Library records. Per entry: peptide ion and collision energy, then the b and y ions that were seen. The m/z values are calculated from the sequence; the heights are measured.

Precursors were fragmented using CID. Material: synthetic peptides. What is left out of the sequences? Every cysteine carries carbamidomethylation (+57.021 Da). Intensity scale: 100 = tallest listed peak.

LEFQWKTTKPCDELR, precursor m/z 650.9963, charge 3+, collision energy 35
209.126 1 y3 2+
243.134 12 b2
288.203 22 y2
346.655 1 y5 2+
390.202 4 b3
395.182 21 y6 2+
417.246 11 y3
459.229 10 y7 2+
467.245 1 b7 2+
509.753 3 y8 2+
518.261 5 b4
532.273 5 y4
560.277 14 y9 2+
581.816 5 b9 2+
624.324 15 y10 2+
630.343 5 b10 2+
692.303 9 y5
704.340 7 b5
710.358 1 b11 2+
717.364 28 y11 2+
767.872 10 b12 2+
781.393 18 y12 2+
789.356 68 y6
832.393 26 b13 2+
832.435 26 b6
854.927 100 y13 2+
888.935 1 b14 2+
917.451 4 y7
919.449 15 y14 2+
933.483 4 b7
1018.499 5 y8
1034.531 6 b8
1119.546 5 y9
1162.625 6 b9
1247.641 1 y10
1259.678 1 b10
1433.721 1 y11
1534.736 1 b12
1561.779 1 y12

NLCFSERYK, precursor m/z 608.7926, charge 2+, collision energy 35
228.134 9 b2
298.164 1 y4 2+
310.176 7 y2
341.680 1 y5 2+
388.165 22 b3
415.214 1 y6 2+
454.208 5 b7 2+
466.277 22 y3
495.229 100 y7 2+
535.233 6 b4
551.771 36 y8 2+
595.320 9 y4
622.265 1 b5
682.352 37 y5
751.308 3 b6
829.420 79 y6
907.409 16 b7
989.451 81 y7
1070.472 19 b8
1102.535 1 y8

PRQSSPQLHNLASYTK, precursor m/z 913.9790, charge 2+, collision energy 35
254.161 1 b2
382.220 3 b3
411.224 10 y3
467.243 1 y8 2+
469.252 6 b4
498.256 30 y4
516.273 9 b9 2+
556.284 18 b5
569.293 25 y5
573.294 35 b10 2+
629.836 37 b11 2+
636.341 3 y11 2+
653.337 3 b6
665.355 56 b12 2+
682.377 23 y6
708.871 26 b13 2+
723.373 1 y13 2+
781.395 100 b7
787.402 4 y14 2+
790.402 63 b14 2+
796.420 48 y7
840.926 72 b15 2+
865.453 10 y15 2+
894.479 51 b8
933.479 28 y8
1031.538 62 b9
1046.563 13 y9
1145.581 25 b10
1174.621 2 y10
1258.665 38 b11
1271.674 28 y11
1329.702 45 b12
1358.706 8 y12
1416.734 4 b13
1445.738 4 y13
1573.797 7 y14
1579.798 6 b14
1680.845 1 b15

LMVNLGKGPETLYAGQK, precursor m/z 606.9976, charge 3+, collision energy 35
202.119 1 y4 2+
245.132 10 b2
275.171 1 y2
332.193 2 y3
340.192 1 y6 2+
344.200 3 b3
378.725 1 b7 2+
390.716 1 y7 2+
403.230 3 y4
407.236 1 b8 2+
455.237 1 y8 2+
458.243 2 b4
503.764 1 y9 2+
520.284 2 b10 2+
532.275 3 y10 2+
566.293 12 y5
570.808 3 b11 2+
571.327 8 b5
596.322 2 y11 2+
624.833 30 y12 2+
627.350 2 b12 2+
628.349 1 b6
679.377 2 y6
681.375 7 y13 2+
708.881 1 b13 2+
738.396 31 y14 2+
744.400 1 b14 2+
756.444 1 b7
772.911 1 b15 2+
780.425 7 y7
787.930 100 y15 2+
813.465 1 b8
836.940 2 b16 2+
853.451 7 y16 2+
909.468 1 y8
910.518 1 b9
1006.520 1 y9
1039.560 1 b10
1063.542 1 y10
1140.608 1 b11
1253.692 1 b12
1544.814 1 b15

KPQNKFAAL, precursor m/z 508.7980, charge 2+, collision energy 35
203.139 13 y2
226.155 18 b2
274.176 2 y3
275.173 1 y5 2+
298.679 1 b5 2+
354.214 14 b3
372.214 5 b6 2+
396.224 2 y7 2+
407.732 36 b7 2+
421.245 13 y4
443.251 100 b8 2+
444.751 66 y8 2+
468.257 9 b4
549.340 3 y5
596.352 19 b5
663.382 11 y6
743.420 12 b6
791.441 7 y7
814.457 20 b7
885.494 4 b8
888.494 35 y8

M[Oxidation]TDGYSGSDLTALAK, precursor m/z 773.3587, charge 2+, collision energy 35
218.150 1 y2
249.090 6 b2
331.234 4 y3
364.117 4 b3
366.219 1 y7 2+
402.271 7 y4
421.139 4 b4
438.245 1 y9 2+
503.319 9 y5
563.293 1 y11 2+
584.202 14 b5
616.403 6 y6
649.317 1 y13 2+
671.234 8 b6
699.841 1 y14 2+
728.256 2 b7
731.430 8 y7
815.288 1 b8
818.462 10 y8
875.483 47 y9
930.315 3 b9
962.515 100 y10
1043.399 2 b10
1125.579 13 y11
1144.446 2 b11
1182.600 21 y12
1215.483 3 b12
1297.627 18 y13
1328.568 5 b13
1398.675 2 y14
1399.605 4 b14

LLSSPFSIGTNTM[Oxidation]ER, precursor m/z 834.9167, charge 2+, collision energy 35
304.162 1 y2
314.207 4 b3
401.239 6 b4
451.197 4 y3
469.224 2 y8 2+
498.292 2 b5
512.740 2 y9 2+
552.245 10 y4
586.274 1 y10 2+
634.801 62 y11 2+
645.361 9 b6
666.288 13 y5
678.317 30 y12 2+
721.833 34 y13 2+
732.393 6 b7
767.335 18 y6
778.375 10 y14 2+
824.357 100 y7
845.477 8 b8
902.498 3 b9
937.441 26 y8
1003.546 5 b10
1024.473 37 y9
1117.589 3 b11
1171.541 7 y10
1218.636 2 b12
1268.594 58 y11
1355.626 7 y12
1365.672 2 b13
1442.658 8 y13
1494.714 4 b14

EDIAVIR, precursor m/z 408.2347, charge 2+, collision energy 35
175.119 8 y1
229.658 1 y4 2+
245.077 2 b2
286.200 4 y5 2+
288.203 100 y2
343.713 1 y6 2+
358.161 3 b3
387.271 23 y3
429.198 1 b4
458.309 16 y4
528.266 1 b5
571.393 4 y5
641.350 1 b6
686.420 1 y6

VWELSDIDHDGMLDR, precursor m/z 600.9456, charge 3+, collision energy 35
175.119 1 y1
202.119 1 y3 2+
286.155 12 b2
290.146 1 y2
296.150 1 y5 2+
403.230 1 y3
415.198 4 b3
422.193 2 y7 2+
479.706 2 y8 2+
528.282 4 b4
534.270 2 y4
536.248 6 y9 2+
548.259 2 b9 2+
591.292 15 y5
593.761 3 y10 2+
605.772 1 b10 2+
615.314 4 b5
634.283 1 b11 2+
637.278 11 y11 2+
693.820 15 y12 2+
730.341 2 b6
756.345 1 b13 2+
758.341 100 y13 2+
813.859 1 b14 2+
843.378 4 y7
843.425 4 b7
851.380 13 y14 2+
958.405 1 y8
958.452 1 b8
1071.489 1 y9
1186.516 1 y10
1210.537 1 b10
1398.599 1 b12

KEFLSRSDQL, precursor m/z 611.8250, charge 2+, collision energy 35
258.145 11 b2
260.160 12 y2
353.180 1 y6 2+
375.187 1 y3
381.219 1 b6 2+
405.213 8 b3
409.722 3 y7 2+
462.219 5 y4
482.248 30 b8 2+
483.256 2 y8 2+
518.297 13 b4
546.278 74 b9 2+
605.329 1 b5
618.321 8 y5
705.353 53 y6
761.430 11 b6
818.437 39 y7
848.462 4 b7
963.489 62 b8
965.505 100 y8
1091.548 2 b9
1094.548 96 y9